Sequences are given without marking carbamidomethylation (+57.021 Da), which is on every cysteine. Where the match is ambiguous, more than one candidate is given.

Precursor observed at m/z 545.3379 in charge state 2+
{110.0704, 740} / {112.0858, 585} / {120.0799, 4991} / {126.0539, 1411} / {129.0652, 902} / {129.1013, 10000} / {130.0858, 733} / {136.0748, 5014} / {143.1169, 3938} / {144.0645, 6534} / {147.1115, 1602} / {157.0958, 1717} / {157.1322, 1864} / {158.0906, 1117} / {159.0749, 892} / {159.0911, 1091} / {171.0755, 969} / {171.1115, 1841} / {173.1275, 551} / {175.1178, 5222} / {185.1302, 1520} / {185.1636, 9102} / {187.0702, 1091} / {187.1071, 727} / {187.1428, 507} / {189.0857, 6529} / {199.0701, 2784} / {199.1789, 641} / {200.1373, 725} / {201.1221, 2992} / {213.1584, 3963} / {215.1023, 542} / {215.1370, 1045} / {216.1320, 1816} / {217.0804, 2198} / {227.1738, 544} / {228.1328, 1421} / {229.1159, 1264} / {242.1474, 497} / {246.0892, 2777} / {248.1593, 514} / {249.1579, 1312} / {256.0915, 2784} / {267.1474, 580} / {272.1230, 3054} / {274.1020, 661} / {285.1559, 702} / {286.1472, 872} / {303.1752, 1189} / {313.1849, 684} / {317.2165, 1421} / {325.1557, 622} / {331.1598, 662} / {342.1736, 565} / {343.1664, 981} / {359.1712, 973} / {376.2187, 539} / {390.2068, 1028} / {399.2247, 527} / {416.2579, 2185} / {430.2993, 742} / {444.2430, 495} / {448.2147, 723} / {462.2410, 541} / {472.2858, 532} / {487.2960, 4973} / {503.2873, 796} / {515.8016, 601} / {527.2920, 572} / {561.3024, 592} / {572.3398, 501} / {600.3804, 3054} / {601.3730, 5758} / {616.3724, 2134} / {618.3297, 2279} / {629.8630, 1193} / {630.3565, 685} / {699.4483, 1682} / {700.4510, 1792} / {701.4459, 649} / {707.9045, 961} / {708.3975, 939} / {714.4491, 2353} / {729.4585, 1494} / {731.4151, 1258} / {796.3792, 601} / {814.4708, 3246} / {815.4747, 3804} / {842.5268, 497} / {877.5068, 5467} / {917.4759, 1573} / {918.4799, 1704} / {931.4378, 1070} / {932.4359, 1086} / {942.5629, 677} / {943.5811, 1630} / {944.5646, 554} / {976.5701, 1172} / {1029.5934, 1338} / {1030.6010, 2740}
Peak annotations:
y1-H2O: 129.1013
a2: 185.1636
y8: 877.5068
immonium Y: 136.0748
b2: 213.1584
y7: 714.4491
y1: 147.1115
y3: 317.2165
y9: 976.5701
y4: 430.2993
y1-NH3: 130.0858
int YLGN: 448.2147
int LGN: 285.1559
int GNIG: 342.1736
b3: 376.2187
Likeliest peptide: IVYLGNIGLK [99%]
Chemical formula: C52H88N12O13 | Theoretical neutral mass: 1088.6594 Da | Explained intensity: 24% | Bonds covered: 6 of 9 | Neutral mass: 1088.661 Da

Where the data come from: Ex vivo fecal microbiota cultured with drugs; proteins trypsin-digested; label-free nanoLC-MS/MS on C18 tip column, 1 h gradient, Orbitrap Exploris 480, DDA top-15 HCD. Recorded for this sample: organism: human gut metagenome; material: feces (ex vivo cultured gut microbiota). The proteins were cleaved with trypsin. The mass spectrometer used was Orbitrap Exploris 480, with HCD as the fragmentation method.